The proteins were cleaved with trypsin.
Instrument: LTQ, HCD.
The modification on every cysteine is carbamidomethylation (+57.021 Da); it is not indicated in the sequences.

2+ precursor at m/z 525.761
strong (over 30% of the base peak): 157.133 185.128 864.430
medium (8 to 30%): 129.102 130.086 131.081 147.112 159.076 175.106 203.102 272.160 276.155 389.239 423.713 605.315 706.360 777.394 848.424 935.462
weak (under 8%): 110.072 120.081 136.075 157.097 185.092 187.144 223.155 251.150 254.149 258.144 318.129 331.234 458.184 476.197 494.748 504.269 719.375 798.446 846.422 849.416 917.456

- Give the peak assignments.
  147.112 is y1+ +K | 331.234 is y3+ +AL | 719.375 is y6+ +ECV | 848.424 is y7+ +E | 203.102 is b2+ +TT | 129.102 is y1-H2O+ | 130.086 is y1-NH3+ | 185.092 is b2-H2O+ | 175.106 is a2+

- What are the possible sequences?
  #1 TTEECVALK [0.99]

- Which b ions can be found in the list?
  b2.

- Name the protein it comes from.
  FAD-dependent oxidoreductase domain-containing protein 1 (MJE7.7, Q9LV69), residues 144 to 152; number of other genes with the same peptide: 4.